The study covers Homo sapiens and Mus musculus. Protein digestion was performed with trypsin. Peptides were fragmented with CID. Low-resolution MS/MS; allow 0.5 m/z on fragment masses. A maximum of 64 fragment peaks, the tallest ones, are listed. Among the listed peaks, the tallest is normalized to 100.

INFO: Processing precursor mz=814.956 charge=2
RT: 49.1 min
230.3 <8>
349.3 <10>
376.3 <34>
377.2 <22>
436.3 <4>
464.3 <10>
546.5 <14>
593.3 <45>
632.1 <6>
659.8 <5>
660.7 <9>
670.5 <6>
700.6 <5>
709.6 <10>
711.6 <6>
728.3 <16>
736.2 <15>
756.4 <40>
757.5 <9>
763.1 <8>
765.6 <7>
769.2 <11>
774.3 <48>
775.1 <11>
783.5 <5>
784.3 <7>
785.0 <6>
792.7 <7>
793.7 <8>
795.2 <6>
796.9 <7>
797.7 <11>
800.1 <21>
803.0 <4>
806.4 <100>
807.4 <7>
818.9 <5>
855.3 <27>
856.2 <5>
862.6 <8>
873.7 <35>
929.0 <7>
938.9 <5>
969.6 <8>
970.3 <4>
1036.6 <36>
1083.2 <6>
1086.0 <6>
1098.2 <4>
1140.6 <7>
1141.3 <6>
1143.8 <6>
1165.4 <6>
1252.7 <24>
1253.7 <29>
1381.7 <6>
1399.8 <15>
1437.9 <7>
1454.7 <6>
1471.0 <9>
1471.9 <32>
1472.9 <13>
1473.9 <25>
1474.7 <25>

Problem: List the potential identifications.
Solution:
1) [TMT6plex]-FSEYVNNGLK[TMT6plex]	99%

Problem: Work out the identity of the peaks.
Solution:
a1	349.3
y1	376.3
a2	436.3
b2	464.3
y3	546.5
b3	593.3
y4	660.7
a4	728.3
b4	756.4
b4 isotope	757.5
y5	774.3
prec-H2O++	806.4
b5	855.3
b5 isotope	856.2
y6	873.7
b6	969.6
y7	1036.6
b8	1140.6
y9	1252.7
b9	1253.7

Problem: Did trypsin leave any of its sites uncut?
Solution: None were missed.

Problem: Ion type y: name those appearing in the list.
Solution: y1, y3, y4, y5, y6, y7 and y9.

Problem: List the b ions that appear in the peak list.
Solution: b2, b3, b4, b5, b6, b8 and b9.